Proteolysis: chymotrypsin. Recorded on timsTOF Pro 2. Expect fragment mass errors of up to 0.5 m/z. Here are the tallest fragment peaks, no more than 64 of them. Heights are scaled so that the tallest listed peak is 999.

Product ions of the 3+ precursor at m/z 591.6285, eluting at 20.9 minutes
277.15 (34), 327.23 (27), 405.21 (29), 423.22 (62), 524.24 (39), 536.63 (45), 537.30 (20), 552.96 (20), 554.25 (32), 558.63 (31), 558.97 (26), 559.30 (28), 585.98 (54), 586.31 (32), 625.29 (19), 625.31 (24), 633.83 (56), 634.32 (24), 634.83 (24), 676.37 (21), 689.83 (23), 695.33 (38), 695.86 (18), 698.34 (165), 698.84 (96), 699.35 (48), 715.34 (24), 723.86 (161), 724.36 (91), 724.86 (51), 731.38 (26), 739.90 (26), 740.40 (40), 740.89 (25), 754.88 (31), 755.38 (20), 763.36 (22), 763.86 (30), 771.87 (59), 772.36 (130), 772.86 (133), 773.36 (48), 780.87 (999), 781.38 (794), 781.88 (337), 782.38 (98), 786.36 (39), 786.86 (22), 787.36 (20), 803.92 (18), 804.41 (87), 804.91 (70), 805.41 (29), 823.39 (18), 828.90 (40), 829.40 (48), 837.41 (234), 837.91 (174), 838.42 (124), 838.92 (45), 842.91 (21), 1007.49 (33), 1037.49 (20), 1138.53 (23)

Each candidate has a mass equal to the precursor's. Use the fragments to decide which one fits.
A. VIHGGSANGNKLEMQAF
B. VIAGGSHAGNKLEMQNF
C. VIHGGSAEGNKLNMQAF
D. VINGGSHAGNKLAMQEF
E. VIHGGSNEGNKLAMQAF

Answer: D, VINGGSHAGNKLAMQEF.

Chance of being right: 99%
Annotation: y2-H2O = 277.15 | b3 = 327.23 | y3-H2O = 405.21 | y4 = 554.25 | y5 = 625.31 | y13++ = 695.33 | y14++ = 723.86 | b15++ = 739.90 | y15++ = 780.87 | b16++ = 804.41 | y16++ = 837.41 | y9 = 1037.49